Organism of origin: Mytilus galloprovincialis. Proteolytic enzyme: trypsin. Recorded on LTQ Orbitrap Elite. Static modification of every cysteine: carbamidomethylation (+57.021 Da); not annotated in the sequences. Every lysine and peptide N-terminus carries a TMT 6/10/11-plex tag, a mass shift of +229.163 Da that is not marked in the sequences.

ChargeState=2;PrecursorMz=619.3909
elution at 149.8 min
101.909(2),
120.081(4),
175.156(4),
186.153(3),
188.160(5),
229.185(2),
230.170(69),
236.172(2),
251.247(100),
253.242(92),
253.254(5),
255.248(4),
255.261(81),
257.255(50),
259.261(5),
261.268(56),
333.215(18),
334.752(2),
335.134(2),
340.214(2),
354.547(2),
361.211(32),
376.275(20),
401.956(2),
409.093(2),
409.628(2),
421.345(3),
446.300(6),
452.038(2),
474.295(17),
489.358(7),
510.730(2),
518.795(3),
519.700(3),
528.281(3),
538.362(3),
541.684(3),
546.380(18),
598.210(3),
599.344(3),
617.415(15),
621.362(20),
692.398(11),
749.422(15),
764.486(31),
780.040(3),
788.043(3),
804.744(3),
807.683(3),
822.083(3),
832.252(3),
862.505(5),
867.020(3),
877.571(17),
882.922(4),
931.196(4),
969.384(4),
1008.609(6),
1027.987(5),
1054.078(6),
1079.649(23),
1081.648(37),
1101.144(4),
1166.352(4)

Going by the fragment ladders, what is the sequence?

The precursor m/z of 619.3909 at charge 2+ translates to a neutral mass of 1236.767 Da.

Beginning at water plus a proton (19.018), read the y ions from the C-terminus:
y1 376.275: +357.257 = K(+229.16)
y2 489.358: +113.083 = L/I
y3 546.380: +57.022 = G
y4 617.415: +71.035 = A
y5 764.486: +147.071 = F
y6 877.571: +113.085 = L/I
The last y ion falls 360.20 short of MH+, which corresponds to M with the terminal +229.16

b ladder, read from the N-terminal end, beginning with a proton (1.007):
b1 361.211: +360.204 = M with the terminal +229.16
b2 474.295: +113.084 = L/I
b3 621.362: +147.067 = F
b4 692.398: +71.036 = A
b5 749.422: +57.024 = G
b6 862.505: +113.083 = L/I
From the last b ion to the whole peptide (MH+ - H2O): 357.26 = K(+229.16)

Result: MIFAGIK, 1236.767 Da (calculated). Note that the steps do not separate L from I.

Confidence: 99%
Fragment assignments: 120.081: Imm-F, 230.170: cleaved tag, 333.215: a1, 361.211: b1, 376.275: y1, 446.300: a2, 474.295: b2, 489.358: y2, 546.380: y3, 617.415: y4, 621.362: b3, 692.398: b4, 749.422: b5, 764.486: y5, 862.505: b6, 877.571: y6